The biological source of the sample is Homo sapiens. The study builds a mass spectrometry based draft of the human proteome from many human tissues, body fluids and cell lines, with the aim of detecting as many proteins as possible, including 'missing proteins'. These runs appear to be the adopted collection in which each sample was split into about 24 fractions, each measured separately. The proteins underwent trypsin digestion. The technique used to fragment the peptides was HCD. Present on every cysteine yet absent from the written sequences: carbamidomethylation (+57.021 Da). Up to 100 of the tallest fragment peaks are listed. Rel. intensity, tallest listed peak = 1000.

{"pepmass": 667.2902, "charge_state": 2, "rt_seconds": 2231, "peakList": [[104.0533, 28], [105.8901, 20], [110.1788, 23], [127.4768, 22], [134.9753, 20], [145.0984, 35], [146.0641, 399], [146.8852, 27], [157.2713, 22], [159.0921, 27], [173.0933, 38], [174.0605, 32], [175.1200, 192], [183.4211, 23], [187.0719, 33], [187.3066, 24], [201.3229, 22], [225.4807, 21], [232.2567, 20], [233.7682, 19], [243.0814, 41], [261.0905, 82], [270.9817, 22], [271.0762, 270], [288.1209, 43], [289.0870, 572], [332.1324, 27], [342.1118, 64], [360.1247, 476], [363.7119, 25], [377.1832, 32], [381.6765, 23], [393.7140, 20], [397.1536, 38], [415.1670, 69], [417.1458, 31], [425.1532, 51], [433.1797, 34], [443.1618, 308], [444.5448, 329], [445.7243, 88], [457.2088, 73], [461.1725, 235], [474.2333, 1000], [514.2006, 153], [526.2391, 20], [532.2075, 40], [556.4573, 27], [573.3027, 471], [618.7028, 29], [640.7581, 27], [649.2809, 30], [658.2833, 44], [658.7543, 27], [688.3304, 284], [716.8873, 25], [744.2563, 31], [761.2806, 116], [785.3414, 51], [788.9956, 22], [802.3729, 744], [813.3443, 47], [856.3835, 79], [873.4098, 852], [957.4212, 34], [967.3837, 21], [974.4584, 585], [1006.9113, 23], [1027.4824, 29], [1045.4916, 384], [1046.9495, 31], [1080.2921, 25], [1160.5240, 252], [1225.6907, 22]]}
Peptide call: [Acetyl]-MDATANDVPSDR
Chance of being right: 0.99
Not ruled out: none in contention
Modified residues: acetylation on the N-terminus; Chemical formula: C52H84N16O23S; Mass error: +3.2 ppm; Share of listed intensity explained: 85%; Protein: Protein disulfide-isomerase A4 (PDIA4, P13667); Species: Homo sapiens; Measured neutral mass: 1332.566 Da; Order not shown by the fragments: S10-D11
Interpreted peaks: 104.0533 immonium M, 145.0984 int(AT-CO), 146.0641 a1, 173.0933 int(AT), 174.0605 b1, 175.1200 y1, 187.0719 int(DA), 261.0905 a2, 271.0762 b2-H2O, 288.1209 int(DAT), 289.0870 b2, 332.1324 a3, 342.1118 b3-H2O, 360.1247 b3, 377.1832 y3, 433.1797 a4, 443.1618 b4-H2O, 457.2088 y4-NH3, 461.1725 b4, 474.2333 y4, 514.2006 b5-H2O, 532.2075 b5, 573.3027 y5, 658.2833 p-H2O^2, 688.3304 y6, 744.2563 b7-NH3, 761.2806 b7, 785.3414 y7-NH3, 802.3729 y7, 856.3835 y8-NH3, 873.4098 y8, 974.4584 y9, 1027.4824 y10-H2O, 1045.4916 y10, 1160.5240 y11